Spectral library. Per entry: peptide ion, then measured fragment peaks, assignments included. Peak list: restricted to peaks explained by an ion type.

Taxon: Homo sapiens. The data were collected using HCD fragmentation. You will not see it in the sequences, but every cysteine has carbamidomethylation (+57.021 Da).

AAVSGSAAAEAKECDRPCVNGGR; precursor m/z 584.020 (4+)
115.087	63	a2
143.081	60	b2
145.060	20	int(SG)
159.076	15	int(SA)
159.112	16	int(VS-CO)
175.119	13	y1
187.108	17	int(VS)
214.081	15	int(SGS-H2O)
232.093	21	int(SGS)
242.150	17	b3
458.232	12	y8^2+
573.593	19	y15^3+
595.762	17	y10^2+
597.276	31	y16^3+
620.952	27	y17^3+
649.962	25	y18^3+
660.281	35	y11^2+
668.971	54	y19^3+
697.980	100	y20^3+
724.331	30	y12^2+
730.999	20	y21^3+
759.848	62	y13^2+
824.367	54	y14^2+
859.888	97	y15^2+
895.406	57	y16^2+
930.928	26	y17^2+
1046.467	13	y20^2+
Estimated probability: 90%

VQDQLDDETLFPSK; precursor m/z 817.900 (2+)
129.102	4	y1-H2O
130.086	2	y1-NH3
147.113	6	y1
185.092	2	int(PS)
211.108	14	b2-NH3
216.134	2	y2-H2O
228.134	25	b2
234.145	9	y2
244.092	9	int(QD)
313.187	6	y3-H2O
326.136	1	b3-NH3
331.197	100	y3
343.161	9	b3
357.178	4	int(DQL)
372.150	2	int(QDQ)
460.254	3	y4-H2O
471.220	5	b4
478.266	34	y4
584.304	8	b5
591.351	4	y5
692.397	6	y6
821.436	4	y7
936.467	6	y8
1051.492	20	y9
1157.533	4	b10
1164.582	13	y10
1286.587	2	b11-H2O
1304.599	4	b11
1407.660	22	y12
Estimated probability: 99%

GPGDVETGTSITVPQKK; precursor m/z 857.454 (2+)
127.087	7	a2
129.102	5	y1-H2O
155.082	5	b2
226.119	11	int(PQ)
270.109	13	int(PGD)
275.208	10	y2
327.130	22	b4
354.214	14	int(PQK)
398.205	11	a5
426.199	13	b5
500.320	100	y4
555.242	7	b6
599.387	6	y5
638.279	4	b7-H2O
694.395	5	y13^2+
700.435	10	y6
813.516	4	y7
828.942	5	y16^2+
848.450	12	precursor-H2O^2+
848.947	16	precursor-NH3^2+
900.554	7	y8
996.464	4	b11-H2O
1001.597	6	y9
1058.622	17	y10
1159.668	20	y11
1196.582	9	b13-H2O
1214.594	6	b13
1288.712	23	y12
1387.778	5	y13
Estimated probability: 99%

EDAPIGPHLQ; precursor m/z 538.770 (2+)
110.072	12	imm. H
147.077	12	y1
183.150	58	int(PI-CO)
211.145	8	int(PI)
217.082	8	a2
223.156	10	int(HL-CO)
227.067	32	b2-H2O
235.120	30	int(PH)
245.077	31	b2
251.151	25	int(HL)
260.161	12	y2
292.141	21	int(GPH)
381.220	26	y7^2+
395.157	16	b4-H2O
397.220	28	y3
405.225	31	int(IGPH)
494.274	22	y4
502.278	15	int(PIGPH)
551.295	100	y5
615.363	21	int(PIGPHL)
664.378	34	y6
761.432	40	y7
Estimated probability: 90%